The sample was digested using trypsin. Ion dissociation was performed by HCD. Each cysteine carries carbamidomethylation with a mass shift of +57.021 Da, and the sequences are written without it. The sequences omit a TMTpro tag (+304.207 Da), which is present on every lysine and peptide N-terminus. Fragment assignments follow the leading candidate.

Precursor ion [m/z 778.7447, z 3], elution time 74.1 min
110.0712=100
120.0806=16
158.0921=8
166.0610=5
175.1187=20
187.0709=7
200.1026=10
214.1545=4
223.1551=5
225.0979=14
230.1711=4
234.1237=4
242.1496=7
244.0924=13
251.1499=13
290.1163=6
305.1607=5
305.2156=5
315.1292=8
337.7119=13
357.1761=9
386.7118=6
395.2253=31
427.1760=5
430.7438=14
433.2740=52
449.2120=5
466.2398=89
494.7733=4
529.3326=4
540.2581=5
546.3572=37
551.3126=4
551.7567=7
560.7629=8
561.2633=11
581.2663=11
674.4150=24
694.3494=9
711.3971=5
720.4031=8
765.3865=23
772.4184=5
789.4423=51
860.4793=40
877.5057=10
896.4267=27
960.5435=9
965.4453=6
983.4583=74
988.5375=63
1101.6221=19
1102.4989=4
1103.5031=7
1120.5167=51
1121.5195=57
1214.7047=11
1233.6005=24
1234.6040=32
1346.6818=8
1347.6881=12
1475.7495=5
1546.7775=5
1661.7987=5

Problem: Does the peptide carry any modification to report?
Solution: The answer is no.

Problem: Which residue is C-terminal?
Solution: Arginine, written R.

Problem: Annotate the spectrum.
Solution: 175.12 is y(1) +R | 466.24 is y(4) +SGF | 581.27 is y(5) +D | 694.35 is y(6) +I | 765.39 is y(7) +A | 896.43 is y(8) +M | 983.46 is y(9) +S | 1120.52 is y(10) +H | 560.76 is y(10)²⁺ | 1233.60 is y(11) +L | 1346.68 is y(12) +I | 433.27 is b(1) +Q | 546.36 is b(2) +L | 674.42 is b(3) +Q | 789.44 is b(4) +D | 860.48 is b(5) +A | 988.54 is b(6) +Q | 1101.62 is b(7) +I | 1214.70 is b(8) +L | 158.09 is y(1)-NH3 | 305.16 is y(2)-NH3 | 449.21 is y(4)-NH3 | 965.45 is y(9)-H2O | 1102.50 is y(10)-H2O | 551.76 is y(10)-H2O²⁺ | 529.33 is b(2)-NH3 | 772.42 is b(4)-NH3 | 960.54 is a(6) | 187.07 is int(DA) | 200.10 is int(AQ) | 214.15 is int(LQ-CO) | 223.16 is int(LH-CO) | 225.10 is int(HS) | 242.15 is int(LQ) | 244.09 is int(QD) | 251.15 is int(LH) | 290.12 is int(SMA) | 315.13 is int(QDA) | 357.18 is int(LQD) | 427.18 is int(HSMA) | 110.07 is imm H | 120.08 is imm F | 305.22 is intact tag | 561.26 is y(10)²⁺ isotope | 1121.52 is y(10) isotope | 1234.60 is y(11) isotope | 1347.69 is y(12) isotope

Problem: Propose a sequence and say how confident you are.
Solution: QLQDAQILHSMAIDSGFR
P(correct): 99%

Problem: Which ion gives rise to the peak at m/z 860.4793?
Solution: For m/z 860.4793, the assignment is b(5): the first 5 residues (QLQDA), charge 1+.